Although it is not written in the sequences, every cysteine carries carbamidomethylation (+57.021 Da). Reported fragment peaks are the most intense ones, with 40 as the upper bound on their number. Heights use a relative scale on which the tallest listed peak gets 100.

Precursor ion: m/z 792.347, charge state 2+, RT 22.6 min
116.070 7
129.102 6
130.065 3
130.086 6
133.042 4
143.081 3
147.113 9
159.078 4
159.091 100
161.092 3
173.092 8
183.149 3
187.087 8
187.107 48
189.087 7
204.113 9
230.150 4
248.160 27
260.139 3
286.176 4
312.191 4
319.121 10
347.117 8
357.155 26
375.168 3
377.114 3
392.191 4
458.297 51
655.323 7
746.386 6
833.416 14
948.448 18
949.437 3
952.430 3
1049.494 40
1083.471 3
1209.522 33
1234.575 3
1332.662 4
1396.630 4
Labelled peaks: y1 = 147.113 | y2 = 248.160 | y4 = 458.297 | y6 = 746.386 | y7 = 833.416 | y8 = 948.448 | y9 = 1049.494 | y10 = 1209.522 | b2 = 189.087 | b3 = 375.168 | y1-18 = 129.102 | y1-17 = 130.086 | y2-18 = 230.150 | b3-18 = 357.155 | a2 = 161.092 | int(PIT) = 312.191 | int(WC-28) = 319.121 | int(WC) = 347.117 | int(CTD) = 377.114 | immonium C(cam) = 133.042 | immonium W = 159.091
Top hit: STWCTDSCQPITK, probability 0.99
Modified residues: only the fixed ones
Molecular formula: C65H102N18O24S2
Intensity explained: 75%
Organism: Homo sapiens
Stretches of unproven order: S1-T2, C8-Q9, P10-I11

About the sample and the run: Material from Homo sapiens was analysed. Sample conditions: material: urine; clinical group: healthy; extract: protein fraction (ultrafiltration retentate, digested); fraction: fraction 3-5; method: LC-MS/MS, Q Exactive. These are HCD spectra.